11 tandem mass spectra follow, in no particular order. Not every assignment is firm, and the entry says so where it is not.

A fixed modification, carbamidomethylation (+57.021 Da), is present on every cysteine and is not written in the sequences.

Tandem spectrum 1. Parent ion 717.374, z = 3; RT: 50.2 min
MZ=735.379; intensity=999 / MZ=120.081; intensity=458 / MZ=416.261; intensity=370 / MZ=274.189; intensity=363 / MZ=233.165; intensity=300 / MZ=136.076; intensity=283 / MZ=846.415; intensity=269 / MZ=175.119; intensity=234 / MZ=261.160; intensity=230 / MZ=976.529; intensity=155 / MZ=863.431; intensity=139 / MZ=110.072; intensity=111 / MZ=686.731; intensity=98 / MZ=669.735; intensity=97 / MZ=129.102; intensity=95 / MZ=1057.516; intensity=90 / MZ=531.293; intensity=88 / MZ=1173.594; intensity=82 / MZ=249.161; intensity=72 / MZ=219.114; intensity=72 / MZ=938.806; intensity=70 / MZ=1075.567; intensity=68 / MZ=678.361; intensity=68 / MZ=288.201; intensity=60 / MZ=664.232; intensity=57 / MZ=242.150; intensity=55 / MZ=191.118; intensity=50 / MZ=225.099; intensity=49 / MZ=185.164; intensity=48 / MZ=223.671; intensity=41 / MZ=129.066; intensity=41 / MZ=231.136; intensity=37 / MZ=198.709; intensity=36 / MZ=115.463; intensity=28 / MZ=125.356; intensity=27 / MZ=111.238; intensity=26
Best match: IFTSNTHSSVVLQGFDQLR as its M+1 isotope
Certainty: very likely
Could also be: n/a
Monoisotopic mass: 2148.0964 Da | Protein match: Kelch-like protein 13 (KLHL13, Q9P2N7) | Location: 68-86
Interpreted peaks:
y1+: 175.12
y2+: 288.20
y3+: 416.26
y4+: 531.29
y5+: 678.36
y6+: 735.38
y7+: 863.43
y8+: 976.53
b2+: 261.16
b11+: 1173.59
y7-NH3+: 846.42
b10-NH3+: 1057.52
a2+: 233.17
HS internal: 225.10
LQ internal: 242.15
imm H: 110.07
imm F: 120.08

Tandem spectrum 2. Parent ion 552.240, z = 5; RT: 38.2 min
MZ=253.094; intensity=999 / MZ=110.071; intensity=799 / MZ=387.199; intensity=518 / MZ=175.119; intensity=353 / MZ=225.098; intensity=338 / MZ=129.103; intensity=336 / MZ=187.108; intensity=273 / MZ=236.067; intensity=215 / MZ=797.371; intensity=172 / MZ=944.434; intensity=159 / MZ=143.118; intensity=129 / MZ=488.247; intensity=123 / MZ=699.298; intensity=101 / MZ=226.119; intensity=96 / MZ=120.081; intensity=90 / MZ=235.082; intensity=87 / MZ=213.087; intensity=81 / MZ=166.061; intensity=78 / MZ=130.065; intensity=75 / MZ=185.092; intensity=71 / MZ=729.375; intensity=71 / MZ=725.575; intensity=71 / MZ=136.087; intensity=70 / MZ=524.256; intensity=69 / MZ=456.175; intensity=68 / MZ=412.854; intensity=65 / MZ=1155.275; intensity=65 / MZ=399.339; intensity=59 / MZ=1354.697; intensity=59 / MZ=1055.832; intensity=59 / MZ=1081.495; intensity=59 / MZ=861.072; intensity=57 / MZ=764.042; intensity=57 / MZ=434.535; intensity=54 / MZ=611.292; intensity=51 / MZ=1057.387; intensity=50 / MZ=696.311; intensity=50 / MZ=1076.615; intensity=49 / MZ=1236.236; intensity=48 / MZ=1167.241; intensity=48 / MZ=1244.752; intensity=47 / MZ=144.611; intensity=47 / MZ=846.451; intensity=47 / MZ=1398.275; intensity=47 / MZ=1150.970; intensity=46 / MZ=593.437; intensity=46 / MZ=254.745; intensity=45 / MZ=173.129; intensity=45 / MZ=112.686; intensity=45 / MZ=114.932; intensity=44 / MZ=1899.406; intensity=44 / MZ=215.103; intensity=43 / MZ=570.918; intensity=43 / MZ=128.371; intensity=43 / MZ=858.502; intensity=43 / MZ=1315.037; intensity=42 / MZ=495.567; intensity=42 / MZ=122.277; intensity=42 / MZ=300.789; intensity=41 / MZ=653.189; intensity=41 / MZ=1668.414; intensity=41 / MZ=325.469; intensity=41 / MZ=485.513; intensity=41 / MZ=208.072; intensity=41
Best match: DHPDENKDVSTEN[Deamidated]GHHFWSHPDR
Certainty: likely
Could also be: DHPDEN[Deamidated]KDVSTENGHHFWSHPDR, long shot
The peaks do not settle the modification site.
Protein match: Sarcoplasmic reticulum histidine-rich calcium-binding protein (HRC, P23327) | Location: 66-88
Interpreted peaks under the best match:
y1+: 175.12
y3+: 387.20
y4+: 524.26
y5+: 611.29
y6+: 797.37
y7+: 944.43
y8+: 1081.50
b2+: 253.09
b2-H2O+: 235.08
a2+: 225.10
PD-CO internal: 185.09
VS internal: 187.11
PD internal: 213.09
DV internal: 215.10
PDEN internal: 456.18
PDENKD internal: 699.30
imm H: 110.07
imm F: 120.08

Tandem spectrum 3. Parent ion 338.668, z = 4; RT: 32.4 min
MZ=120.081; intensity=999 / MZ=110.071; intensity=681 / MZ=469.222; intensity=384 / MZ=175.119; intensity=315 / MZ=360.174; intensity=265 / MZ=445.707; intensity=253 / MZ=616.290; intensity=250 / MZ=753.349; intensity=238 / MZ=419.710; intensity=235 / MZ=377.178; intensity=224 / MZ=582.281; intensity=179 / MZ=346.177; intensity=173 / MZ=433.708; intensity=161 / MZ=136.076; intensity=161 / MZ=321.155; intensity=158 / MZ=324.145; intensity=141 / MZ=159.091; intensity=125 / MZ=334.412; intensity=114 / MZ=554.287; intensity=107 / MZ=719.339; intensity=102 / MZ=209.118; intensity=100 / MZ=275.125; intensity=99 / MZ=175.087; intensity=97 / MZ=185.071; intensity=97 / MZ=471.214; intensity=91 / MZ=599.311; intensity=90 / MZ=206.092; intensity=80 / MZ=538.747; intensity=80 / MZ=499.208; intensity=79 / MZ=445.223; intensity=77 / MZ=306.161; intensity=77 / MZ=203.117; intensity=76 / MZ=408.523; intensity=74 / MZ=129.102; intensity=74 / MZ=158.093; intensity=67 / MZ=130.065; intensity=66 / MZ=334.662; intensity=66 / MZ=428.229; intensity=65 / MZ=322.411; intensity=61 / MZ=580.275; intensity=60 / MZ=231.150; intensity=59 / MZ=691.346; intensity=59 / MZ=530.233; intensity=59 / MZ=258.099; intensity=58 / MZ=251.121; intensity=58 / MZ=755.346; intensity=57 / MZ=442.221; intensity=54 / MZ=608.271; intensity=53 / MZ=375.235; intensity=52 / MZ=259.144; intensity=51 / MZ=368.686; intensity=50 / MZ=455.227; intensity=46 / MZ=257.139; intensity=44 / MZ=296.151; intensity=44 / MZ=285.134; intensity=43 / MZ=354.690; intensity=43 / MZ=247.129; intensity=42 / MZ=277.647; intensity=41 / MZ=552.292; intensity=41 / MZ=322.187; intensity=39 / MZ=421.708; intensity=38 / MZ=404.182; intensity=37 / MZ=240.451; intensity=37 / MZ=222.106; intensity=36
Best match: KFWHHFM[Oxidation]FR
Certainty: near certain
Could also be: n/a
Monoisotopic mass: 1350.6444 Da | Protein match: Cerberus (CER1, O95813) | Location: 132-140
Interpreted peaks:
y1+: 175.12
y2+: 322.19
y3+: 469.22
y4+: 616.29
y5+: 753.35
y5++: 377.18
y6++: 445.71
y7++: 538.75
y8+++: 408.52
b4+: 599.31
b5++: 368.69
b6++: 442.22
y1-NH3+: 158.09
y4-CH4SO+: 552.29
y7-NH3++: 530.23
b2-NH3+: 259.14
b3-NH3+: 445.22
b4-NH3+: 582.28
b5-NH3+: 719.34
b5-NH3++: 360.17
b6-NH3++: 433.71
precursor-NH3++++: 334.41
HH-CO internal: 247.13
HF-CO internal: 257.14
HH internal: 275.13
HF internal: 285.13
WH-CO internal: 296.15
WH internal: 324.15
FWH internal: 471.21
FWHH internal: 608.27
imm H: 110.07
imm F: 120.08
imm W: 159.09
precursor-NH3++++ isotope: 334.66

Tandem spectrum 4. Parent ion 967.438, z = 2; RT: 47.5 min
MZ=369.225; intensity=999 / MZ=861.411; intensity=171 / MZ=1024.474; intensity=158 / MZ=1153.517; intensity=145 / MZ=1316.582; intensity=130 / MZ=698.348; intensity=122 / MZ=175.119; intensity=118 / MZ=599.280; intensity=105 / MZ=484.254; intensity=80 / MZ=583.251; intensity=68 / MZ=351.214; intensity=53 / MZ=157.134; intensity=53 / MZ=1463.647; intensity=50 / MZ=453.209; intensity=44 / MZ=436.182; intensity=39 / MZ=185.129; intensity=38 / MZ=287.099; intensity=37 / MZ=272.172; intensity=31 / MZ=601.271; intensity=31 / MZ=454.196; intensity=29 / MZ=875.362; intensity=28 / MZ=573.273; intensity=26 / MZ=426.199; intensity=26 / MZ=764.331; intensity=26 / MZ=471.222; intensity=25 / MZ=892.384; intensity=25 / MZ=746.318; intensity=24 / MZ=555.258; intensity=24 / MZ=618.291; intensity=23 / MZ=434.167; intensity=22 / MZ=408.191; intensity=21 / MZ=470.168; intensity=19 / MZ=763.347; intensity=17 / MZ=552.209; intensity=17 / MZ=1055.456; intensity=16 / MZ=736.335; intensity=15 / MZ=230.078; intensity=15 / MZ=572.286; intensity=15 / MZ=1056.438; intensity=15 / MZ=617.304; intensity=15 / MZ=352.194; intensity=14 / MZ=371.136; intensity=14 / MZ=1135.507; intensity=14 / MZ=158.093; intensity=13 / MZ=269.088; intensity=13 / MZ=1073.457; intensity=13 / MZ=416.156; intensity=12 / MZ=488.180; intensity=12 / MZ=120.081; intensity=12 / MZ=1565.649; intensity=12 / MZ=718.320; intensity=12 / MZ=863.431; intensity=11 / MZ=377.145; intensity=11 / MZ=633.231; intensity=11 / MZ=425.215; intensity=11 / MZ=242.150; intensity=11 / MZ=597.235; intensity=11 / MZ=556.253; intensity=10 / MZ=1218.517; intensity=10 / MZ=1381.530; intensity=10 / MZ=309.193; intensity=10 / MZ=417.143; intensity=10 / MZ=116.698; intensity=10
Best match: ALGN[Deamidated]NFYEYYVDDPPR
Certainty: toss-up
Could also be: ALGNN[Deamidated]FYEYYVDDPPR, toss-up
The peaks do not settle the modification site.
Protein match: GTP cyclohydrolase 1 feedback regulatory protein (GCHFR, P30047) | Location: 39-54
Interpreted peaks under the best match:
y1+: 175.12
y2+: 272.17
y3+: 369.23
y4+: 484.25
y5+: 599.28
y6+: 698.35
y7+: 861.41
y8+: 1024.47
y9+: 1153.52
y10+: 1316.58
y11+: 1463.65
b2+: 185.13
b3+: 242.15
b5+: 471.22
b6+: 618.29
b9+: 1073.46
b13+: 1565.65
y1-NH3+: 158.09
y3-H2O+: 351.21
y3-NH3+: 352.19
y9-H2O+: 1135.51
b5-H2O+: 453.21
b5-NH3+: 454.20
b7-H2O+: 763.35
b7-NH3+: 764.33
b8-H2O+: 892.38
b9-H2O+: 1055.46
b9-NH3+: 1056.44
b10-H2O+: 1218.52
a2+: 157.13
N[Deamidated]N internal: 230.08
GN[Deamidated]N internal: 287.10
N[Deamidated]NF internal: 377.15
GN[Deamidated]NF internal: 434.17
imm F: 120.08

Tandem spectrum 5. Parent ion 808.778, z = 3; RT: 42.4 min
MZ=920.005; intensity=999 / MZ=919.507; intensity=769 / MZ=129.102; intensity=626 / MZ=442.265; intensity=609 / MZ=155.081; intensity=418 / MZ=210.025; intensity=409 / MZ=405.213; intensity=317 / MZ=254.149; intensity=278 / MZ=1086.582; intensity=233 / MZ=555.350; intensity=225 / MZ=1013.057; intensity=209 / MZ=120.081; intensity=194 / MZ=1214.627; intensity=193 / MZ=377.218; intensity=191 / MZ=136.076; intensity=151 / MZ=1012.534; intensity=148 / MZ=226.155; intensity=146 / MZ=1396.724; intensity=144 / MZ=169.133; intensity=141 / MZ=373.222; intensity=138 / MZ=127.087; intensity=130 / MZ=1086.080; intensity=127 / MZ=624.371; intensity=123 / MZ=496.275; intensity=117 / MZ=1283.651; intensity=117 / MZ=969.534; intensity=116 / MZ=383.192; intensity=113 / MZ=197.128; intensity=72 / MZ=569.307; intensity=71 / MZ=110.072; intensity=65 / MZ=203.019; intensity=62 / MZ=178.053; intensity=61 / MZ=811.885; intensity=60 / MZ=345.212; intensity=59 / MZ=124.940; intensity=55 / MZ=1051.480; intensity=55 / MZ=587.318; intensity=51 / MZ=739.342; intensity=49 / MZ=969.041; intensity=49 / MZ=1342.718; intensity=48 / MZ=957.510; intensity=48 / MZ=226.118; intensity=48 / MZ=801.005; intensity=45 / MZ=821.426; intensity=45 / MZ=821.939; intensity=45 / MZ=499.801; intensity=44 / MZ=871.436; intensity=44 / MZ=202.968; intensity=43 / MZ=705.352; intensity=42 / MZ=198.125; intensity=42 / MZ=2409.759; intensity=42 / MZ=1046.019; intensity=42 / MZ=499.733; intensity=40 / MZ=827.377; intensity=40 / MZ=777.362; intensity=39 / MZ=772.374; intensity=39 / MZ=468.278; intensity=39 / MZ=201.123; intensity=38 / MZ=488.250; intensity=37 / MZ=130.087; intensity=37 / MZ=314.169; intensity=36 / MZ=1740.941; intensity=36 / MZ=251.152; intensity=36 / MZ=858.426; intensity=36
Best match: GPVFSVPVGEIKPQGVYDIPPTK
Certainty: very likely
Could also be: n/a
Monoisotopic mass: 2423.3100 Da | Protein match: Enhancer of filamentation 1 (NEDD9, Q14511) | Location: 198-220
Interpreted peaks:
y3+: 345.21
y4+: 442.27
y5+: 555.35
y11+: 1214.63
y12+: 1342.72
y16+: 1740.94
y17++: 919.51
y18++: 969.04
y20++: 1086.08
b2+: 155.08
b3+: 254.15
b5+: 488.25
b6+: 587.32
y1-H2O+: 129.10
y1-NH3+: 130.09
b6-H2O+: 569.31
a2+: 127.09
a3+: 226.16
PVGE internal: 383.19
EIKP internal: 468.28
PVGEI internal: 496.28
PVGEIK internal: 624.37
imm F: 120.08
imm Y: 136.08
y17++ isotope: 920.01
y20++ isotope: 1086.58

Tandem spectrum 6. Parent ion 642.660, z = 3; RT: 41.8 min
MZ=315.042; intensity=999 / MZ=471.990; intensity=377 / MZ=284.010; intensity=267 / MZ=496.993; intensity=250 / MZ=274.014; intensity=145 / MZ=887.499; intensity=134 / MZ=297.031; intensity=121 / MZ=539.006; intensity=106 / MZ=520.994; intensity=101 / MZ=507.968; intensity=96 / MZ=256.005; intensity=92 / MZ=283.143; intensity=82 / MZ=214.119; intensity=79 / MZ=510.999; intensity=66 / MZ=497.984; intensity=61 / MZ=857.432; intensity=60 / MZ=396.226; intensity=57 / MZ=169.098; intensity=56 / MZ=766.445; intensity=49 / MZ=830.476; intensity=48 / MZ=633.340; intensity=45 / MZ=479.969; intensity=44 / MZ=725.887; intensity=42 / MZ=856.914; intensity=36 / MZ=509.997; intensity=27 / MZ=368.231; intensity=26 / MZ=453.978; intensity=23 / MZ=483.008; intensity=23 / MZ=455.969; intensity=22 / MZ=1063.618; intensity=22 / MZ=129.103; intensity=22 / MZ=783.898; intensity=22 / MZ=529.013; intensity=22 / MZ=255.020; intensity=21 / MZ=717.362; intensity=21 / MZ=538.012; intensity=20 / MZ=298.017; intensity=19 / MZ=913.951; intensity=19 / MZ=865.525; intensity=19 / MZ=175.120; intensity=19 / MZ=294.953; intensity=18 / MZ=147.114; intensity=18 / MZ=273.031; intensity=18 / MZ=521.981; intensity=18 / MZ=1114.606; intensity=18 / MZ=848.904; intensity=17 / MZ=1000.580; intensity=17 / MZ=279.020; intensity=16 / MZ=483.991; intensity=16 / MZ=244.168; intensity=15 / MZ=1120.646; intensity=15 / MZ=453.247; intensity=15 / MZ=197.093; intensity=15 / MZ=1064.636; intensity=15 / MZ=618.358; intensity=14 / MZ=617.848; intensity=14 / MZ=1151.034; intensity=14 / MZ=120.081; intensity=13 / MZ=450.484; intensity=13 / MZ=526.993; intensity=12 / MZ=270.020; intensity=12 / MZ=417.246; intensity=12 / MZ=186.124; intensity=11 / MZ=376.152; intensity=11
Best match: VNFDSENGPTVYNTLKK
Certainty: very likely
Could also be: n/a
Monoisotopic mass: 1924.9531 Da | Protein match: Protein tyrosine phosphatase domain-containing protein 1 (PTPDC1, A2A3K4) | Location: 717-733
Interpreted peaks:
y1+: 147.11
y6+: 766.45
y7+: 865.53
y9+: 1063.62
y10+: 1120.65
y11++: 617.85
y13++: 725.89
y15++: 856.91
y16++: 913.95
b2+: 214.12
y1-H2O+: 129.10
y13-NH3++: 717.36
b2-NH3+: 197.09
a2+: 186.12
imm F: 120.08

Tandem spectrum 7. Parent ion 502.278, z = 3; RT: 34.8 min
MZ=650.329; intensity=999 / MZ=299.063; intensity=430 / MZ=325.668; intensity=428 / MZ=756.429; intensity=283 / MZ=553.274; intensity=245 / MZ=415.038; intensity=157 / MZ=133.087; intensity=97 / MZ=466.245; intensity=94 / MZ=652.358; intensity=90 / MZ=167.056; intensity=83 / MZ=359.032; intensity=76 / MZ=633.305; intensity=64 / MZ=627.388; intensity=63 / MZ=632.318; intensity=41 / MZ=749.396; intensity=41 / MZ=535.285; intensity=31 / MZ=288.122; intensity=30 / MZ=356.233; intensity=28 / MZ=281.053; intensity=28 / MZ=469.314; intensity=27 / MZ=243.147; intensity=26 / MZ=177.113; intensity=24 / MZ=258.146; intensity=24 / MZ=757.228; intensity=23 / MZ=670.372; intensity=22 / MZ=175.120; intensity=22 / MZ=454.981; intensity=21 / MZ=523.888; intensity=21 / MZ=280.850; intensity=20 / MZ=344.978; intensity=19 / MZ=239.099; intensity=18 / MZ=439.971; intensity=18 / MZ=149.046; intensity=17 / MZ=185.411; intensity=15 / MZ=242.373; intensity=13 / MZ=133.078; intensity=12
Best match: NKLISAEVPSYQR
Certainty: near certain
Could also be: n/a
Monoisotopic mass: 1503.8045 Da | Protein match: Homeobox protein Hox-D10 (HOXD10, P28358) | Location: 121-133
Interpreted peaks:
y1+: 175.12
y3+: 466.25
y4+: 553.27
y5+: 650.33
y5++: 325.67
y6+: 749.40
b2+: 243.15
b3+: 356.23
b4+: 469.31
b6+: 627.39
b7+: 756.43
y5-H2O+: 632.32
y5-NH3+: 633.31
SAE internal: 288.12

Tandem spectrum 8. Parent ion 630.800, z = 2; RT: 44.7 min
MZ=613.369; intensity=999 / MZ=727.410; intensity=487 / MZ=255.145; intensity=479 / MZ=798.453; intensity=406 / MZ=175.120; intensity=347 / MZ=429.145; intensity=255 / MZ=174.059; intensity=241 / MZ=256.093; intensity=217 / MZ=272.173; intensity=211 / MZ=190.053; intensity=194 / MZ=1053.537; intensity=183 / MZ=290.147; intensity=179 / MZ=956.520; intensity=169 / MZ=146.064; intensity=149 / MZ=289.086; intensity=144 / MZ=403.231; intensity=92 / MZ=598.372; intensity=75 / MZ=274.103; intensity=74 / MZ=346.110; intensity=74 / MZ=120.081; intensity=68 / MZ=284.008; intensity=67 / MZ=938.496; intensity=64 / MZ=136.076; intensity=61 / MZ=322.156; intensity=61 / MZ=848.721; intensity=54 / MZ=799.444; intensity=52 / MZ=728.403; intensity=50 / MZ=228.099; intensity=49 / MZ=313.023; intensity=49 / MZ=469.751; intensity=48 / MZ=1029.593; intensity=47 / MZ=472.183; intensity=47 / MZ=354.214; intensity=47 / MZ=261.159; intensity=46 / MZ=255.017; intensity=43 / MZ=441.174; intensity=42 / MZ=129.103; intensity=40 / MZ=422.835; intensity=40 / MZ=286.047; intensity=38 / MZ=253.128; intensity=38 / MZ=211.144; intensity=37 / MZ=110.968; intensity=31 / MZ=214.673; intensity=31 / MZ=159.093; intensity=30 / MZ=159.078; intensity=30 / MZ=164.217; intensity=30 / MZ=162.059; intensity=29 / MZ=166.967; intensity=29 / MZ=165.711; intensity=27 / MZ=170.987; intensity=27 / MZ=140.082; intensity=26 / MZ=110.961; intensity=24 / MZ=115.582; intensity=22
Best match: [Carbamyl]-M[Oxidation]NGTANPLLDR
Certainty: very likely
Could also be: n/a
Monoisotopic mass: 1259.5928 Da | Protein match: ELL-associated factor 1 (EAF1, Q96JC9) | Location: 1-11
Interpreted peaks:
y1+: 175.12
y2+: 290.15
y3+: 403.23
y5+: 613.37
y6+: 727.41
y7+: 798.45
y9+: 956.52
y10-NH3+: 1053.54
GT internal: 159.08
PL internal: 211.14

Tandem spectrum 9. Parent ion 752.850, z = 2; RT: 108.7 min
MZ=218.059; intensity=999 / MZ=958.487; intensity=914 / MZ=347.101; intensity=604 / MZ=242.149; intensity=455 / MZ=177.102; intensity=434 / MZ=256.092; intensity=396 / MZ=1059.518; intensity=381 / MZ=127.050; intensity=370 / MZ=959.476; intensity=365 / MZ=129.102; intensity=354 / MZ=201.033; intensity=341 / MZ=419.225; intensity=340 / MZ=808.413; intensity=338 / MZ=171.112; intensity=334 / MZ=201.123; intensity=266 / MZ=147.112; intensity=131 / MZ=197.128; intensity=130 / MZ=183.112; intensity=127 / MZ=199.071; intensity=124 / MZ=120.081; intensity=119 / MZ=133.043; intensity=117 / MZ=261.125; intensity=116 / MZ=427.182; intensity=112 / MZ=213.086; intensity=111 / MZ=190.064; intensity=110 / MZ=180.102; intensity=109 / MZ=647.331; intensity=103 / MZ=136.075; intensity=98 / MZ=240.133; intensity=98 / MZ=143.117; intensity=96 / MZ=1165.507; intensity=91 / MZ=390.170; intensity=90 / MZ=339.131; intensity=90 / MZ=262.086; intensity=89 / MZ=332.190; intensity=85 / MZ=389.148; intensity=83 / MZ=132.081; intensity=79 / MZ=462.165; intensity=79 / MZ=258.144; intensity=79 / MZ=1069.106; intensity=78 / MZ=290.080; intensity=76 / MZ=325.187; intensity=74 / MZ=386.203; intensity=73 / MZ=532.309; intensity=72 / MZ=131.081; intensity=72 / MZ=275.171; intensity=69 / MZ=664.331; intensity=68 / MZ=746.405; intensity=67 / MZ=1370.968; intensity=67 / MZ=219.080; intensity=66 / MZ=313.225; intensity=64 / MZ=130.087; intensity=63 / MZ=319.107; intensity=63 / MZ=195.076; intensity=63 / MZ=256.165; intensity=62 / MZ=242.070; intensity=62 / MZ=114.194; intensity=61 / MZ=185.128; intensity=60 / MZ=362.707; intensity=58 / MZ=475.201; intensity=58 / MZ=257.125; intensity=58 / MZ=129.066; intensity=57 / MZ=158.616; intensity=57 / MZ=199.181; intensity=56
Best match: GCEVTPDVN[Deamidated]ISGQK
Certainty: near certain
Could also be: n/a
Monoisotopic mass: 1503.6875 Da | Protein match: Fermitin family homolog 2 (FERMT2, Q96AC1) | Location: 425-438
Interpreted peaks:
y1+: 147.11
y2+: 275.17
y3+: 332.19
y4+: 419.23
y5+: 532.31
y6+: 647.33
y7+: 746.41
y9+: 958.49
y10+: 1059.52
b2+: 218.06
b3+: 347.10
y1-H2O+: 129.10
y1-NH3+: 130.09
y2-NH3+: 258.14
a2+: 190.06
a3+: 319.11
ISGQ internal: 386.20
CEV internal: 389.15
PDVN[Deamidated] internal: 427.18
imm C(cam): 133.04

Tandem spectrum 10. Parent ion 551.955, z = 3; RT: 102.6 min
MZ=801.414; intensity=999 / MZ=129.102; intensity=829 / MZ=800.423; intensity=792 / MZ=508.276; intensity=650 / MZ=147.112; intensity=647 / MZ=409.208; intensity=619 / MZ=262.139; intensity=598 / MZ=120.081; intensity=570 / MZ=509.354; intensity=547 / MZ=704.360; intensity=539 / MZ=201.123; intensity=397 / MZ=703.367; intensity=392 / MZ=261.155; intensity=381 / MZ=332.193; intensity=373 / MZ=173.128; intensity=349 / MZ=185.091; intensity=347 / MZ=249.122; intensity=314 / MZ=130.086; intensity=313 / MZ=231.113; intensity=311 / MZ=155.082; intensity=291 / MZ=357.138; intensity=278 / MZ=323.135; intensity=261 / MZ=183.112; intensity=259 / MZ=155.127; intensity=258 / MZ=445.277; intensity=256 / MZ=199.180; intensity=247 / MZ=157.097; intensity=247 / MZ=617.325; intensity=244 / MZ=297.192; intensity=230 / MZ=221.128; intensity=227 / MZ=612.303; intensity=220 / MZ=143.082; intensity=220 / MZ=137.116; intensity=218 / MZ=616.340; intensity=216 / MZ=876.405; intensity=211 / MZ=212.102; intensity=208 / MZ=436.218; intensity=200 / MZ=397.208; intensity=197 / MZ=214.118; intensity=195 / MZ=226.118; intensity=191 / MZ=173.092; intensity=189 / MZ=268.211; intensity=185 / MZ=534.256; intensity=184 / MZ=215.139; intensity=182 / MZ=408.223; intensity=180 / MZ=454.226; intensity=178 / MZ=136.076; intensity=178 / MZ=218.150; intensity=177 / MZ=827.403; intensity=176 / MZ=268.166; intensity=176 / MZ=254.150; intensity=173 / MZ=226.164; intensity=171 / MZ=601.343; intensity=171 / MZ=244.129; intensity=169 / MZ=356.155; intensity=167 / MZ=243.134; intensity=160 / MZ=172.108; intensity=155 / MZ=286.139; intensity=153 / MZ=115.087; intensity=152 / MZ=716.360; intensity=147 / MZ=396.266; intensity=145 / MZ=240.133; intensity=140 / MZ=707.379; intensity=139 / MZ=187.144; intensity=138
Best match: VTAQ[Deamidated]GPGLEPSGNIANK
Certainty: likely
Could also be: VTAQGPGLEPSGN[Deamidated]IANK, long shot; VTAQGPGLEPSGNIANK as its M+1 isotope, long shot
Protein match: Filamin-A (FLNA, P21333) | Location: 384-400
Interpreted peaks under the best match:
y1+: 147.11
y2+: 261.16
y3+: 332.19
y4+: 445.28
y6+: 616.34
y7+: 703.37
y8+: 800.42
b2+: 201.12
b7+: 612.30
y1-H2O+: 129.10
y1-NH3+: 130.09
y2-NH3+: 244.13
b2-H2O+: 183.11
b3-H2O+: 254.15
a2+: 173.13
GPG internal: 212.10
PGL internal: 268.17
PSGN internal: 356.16
PGLE internal: 397.21

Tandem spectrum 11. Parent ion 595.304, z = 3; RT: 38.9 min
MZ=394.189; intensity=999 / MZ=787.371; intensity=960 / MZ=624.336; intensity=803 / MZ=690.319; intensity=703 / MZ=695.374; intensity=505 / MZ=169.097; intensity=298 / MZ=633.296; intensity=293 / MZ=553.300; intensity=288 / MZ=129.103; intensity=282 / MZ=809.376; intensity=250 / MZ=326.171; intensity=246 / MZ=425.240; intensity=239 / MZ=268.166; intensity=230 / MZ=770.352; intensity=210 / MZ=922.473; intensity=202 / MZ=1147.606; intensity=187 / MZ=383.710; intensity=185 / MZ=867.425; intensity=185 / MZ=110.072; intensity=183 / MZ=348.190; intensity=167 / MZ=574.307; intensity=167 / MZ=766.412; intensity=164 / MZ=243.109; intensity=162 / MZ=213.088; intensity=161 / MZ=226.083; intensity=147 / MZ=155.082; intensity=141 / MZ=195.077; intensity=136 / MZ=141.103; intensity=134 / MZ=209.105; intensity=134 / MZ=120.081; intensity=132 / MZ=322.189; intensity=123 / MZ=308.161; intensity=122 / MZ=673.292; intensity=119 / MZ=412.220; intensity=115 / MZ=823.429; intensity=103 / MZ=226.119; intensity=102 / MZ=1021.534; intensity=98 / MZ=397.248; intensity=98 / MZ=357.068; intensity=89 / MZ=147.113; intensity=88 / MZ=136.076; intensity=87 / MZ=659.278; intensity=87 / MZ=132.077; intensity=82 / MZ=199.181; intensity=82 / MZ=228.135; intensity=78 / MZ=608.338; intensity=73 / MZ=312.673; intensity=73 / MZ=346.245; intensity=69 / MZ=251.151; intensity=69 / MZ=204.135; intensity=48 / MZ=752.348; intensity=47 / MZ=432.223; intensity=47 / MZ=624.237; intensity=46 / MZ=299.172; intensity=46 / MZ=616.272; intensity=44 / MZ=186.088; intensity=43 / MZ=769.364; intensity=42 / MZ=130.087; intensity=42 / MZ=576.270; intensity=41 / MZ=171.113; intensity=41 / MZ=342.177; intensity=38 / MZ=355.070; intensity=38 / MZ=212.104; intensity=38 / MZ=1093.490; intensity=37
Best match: [Acetyl]-TSIVQAAAGGVPGGGSNNGK
Certainty: very likely
Could also be: n/a
Monoisotopic mass: 1782.8860 Da | Protein match: PDZ and LIM domain protein 7 (PDLIM7, Q9NR12) | Location: 259-278
Interpreted peaks:
y1+: 147.11
y2+: 204.14
y4+: 432.22
y6+: 576.27
y7+: 633.30
y8+: 690.32
y9+: 787.37
y9++: 394.19
y1-H2O+: 129.10
y1-NH3+: 130.09
y7-NH3+: 616.27
y8-NH3+: 673.29
y9-H2O+: 769.36
y9-NH3+: 770.35
b2-H2O+: 213.09
b3-H2O+: 326.17
b4-H2O+: 425.24
b5-H2O+: 553.30
b6-H2O+: 624.34
b7-H2O+: 695.37
b8-H2O+: 766.41
b9-H2O+: 823.43
PG internal: 155.08
AGG internal: 186.09
PGG internal: 212.10
VQ internal: 228.14
VQA internal: 299.17
QAAA internal: 342.18

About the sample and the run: The sample analysed here came from Homo sapiens. Digest: trypsin. Frag. method: HCD.